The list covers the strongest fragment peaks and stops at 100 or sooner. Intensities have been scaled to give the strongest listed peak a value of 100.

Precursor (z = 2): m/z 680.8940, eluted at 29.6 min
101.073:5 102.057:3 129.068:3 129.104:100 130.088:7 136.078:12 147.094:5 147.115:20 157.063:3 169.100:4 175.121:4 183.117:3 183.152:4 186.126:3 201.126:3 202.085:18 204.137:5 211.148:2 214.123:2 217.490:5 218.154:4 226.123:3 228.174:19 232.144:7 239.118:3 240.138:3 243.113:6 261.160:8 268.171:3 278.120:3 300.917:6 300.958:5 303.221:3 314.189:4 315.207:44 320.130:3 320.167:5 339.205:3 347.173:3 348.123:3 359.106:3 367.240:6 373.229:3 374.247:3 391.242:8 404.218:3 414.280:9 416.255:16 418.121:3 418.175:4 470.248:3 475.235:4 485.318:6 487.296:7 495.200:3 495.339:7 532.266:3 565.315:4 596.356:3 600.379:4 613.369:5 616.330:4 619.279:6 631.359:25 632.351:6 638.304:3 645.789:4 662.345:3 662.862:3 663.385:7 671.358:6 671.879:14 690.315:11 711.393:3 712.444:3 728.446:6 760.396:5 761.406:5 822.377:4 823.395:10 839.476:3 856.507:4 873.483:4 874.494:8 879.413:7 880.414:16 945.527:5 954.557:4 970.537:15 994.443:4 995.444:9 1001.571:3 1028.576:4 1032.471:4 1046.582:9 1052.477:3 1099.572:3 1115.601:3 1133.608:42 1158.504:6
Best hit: VKYNQQLATPAK (prob. 99%)
Modified residues: none; Calculated monoisotopic mass: 1359.7510 Da; Error: +16.4 ppm; Intensity explained: 54%; Taxon: Carnobacterium maltaromaticum; Neutral mass: 1359.773 Da; Order not shown by the fragments: none
Fragment matches: [(101.073, "Q immonium"), (129.104, "y1-H2O"), (130.088, "y1-NH3"), (136.078, "Y immonium"), (147.115, "y1"), (201.126, "y2-NH3"), (211.148, "b2-NH3"), (218.154, "y2"), (228.174, "b2"), (315.207, "y3"), (373.229, "b3-H2O"), (391.242, "b3"), (416.255, "y4"), (487.296, "y5"), (600.379, "y6"), (631.359, "y11++"), (671.879, "precursor-H2O++"), (728.446, "y7"), (761.406, "b6"), (839.476, "y8-NH3"), (856.507, "y8"), (874.494, "b7"), (945.527, "b8"), (970.537, "y9"), (1028.576, "b9-H2O"), (1046.582, "b9"), (1115.601, "y10-H2O"), (1133.608, "y10")]

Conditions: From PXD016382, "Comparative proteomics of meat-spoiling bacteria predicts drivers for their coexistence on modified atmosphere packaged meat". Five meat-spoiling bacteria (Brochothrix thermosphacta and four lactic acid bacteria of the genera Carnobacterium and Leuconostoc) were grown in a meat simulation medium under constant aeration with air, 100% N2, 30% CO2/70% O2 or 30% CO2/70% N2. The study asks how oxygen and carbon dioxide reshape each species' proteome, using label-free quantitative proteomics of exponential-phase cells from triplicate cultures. The sample: material: bacterial cells; medium: meat simulation medium; time: exponential growth phase. Protease: trypsin. Instrument = Q Exactive HF-X; fragmentation = HCD.